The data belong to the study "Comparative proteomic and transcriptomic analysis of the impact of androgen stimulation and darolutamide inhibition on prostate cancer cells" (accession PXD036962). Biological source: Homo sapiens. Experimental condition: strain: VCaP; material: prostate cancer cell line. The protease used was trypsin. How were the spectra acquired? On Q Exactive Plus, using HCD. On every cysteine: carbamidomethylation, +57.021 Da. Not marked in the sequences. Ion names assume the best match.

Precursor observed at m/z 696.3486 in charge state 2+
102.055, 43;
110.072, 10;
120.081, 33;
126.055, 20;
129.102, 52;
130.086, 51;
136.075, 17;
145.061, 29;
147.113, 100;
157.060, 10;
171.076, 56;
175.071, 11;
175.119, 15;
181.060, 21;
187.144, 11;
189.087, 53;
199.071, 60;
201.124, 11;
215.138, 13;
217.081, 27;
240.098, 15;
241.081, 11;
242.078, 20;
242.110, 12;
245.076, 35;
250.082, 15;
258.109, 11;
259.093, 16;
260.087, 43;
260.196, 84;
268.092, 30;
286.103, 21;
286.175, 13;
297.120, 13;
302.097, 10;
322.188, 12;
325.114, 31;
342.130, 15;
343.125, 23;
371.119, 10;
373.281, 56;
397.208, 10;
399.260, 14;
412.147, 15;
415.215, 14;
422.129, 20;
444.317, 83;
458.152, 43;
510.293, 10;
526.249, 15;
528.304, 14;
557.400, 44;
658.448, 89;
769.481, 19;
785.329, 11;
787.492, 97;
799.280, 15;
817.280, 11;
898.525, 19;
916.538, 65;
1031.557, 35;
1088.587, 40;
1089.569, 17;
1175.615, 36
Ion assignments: 147.113 = y1+ | 787.492 = y7+ | 658.448 = y6+ | 260.196 = y2+ | 444.317 = y4+ | 916.538 = y8+ | 199.071 = b2-H2O+ | 373.281 = y3+ | 189.087 = a2+ | 129.102 = y1-H2O+ | 130.086 = y1-NH3+ | 557.400 = y5+ | 458.152 = b5-H2O+ | 260.087 = int. SGD | 102.055 = a1+ | 1088.587 = y10+ | 1175.615 = y11+ | 1031.557 = y9+ | 245.076 = int. DE | 145.061 = int. SG | 217.081 = b2+ | 343.125 = b4-H2O+ | 286.103 = b3-H2O+ | 242.078 = int. SGD-H2O | 769.481 = y7-H2O+ | 898.525 = y8-H2O+ | 259.093 = int. EE | 415.215 = int. ETLA | 399.260 = int. TLAL | 215.138 = int. TL | 286.175 = int. TLA | 241.081 = int. EE-H2O | 175.071 = int. SS | 817.280 = b8-H2O+ | 187.144 = int. TL-CO | 157.060 = int. SS-H2O | 302.097 = int. GDE
Suggested sequence: ESSGDEETLALLK, high, 99%
Modified residues: none
Backbone bonds with an ion: 11 of 12
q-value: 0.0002
Species: Homo sapiens
Precursor neutral mass: 1390.683 Da
Stretches of unproven order: E1-S2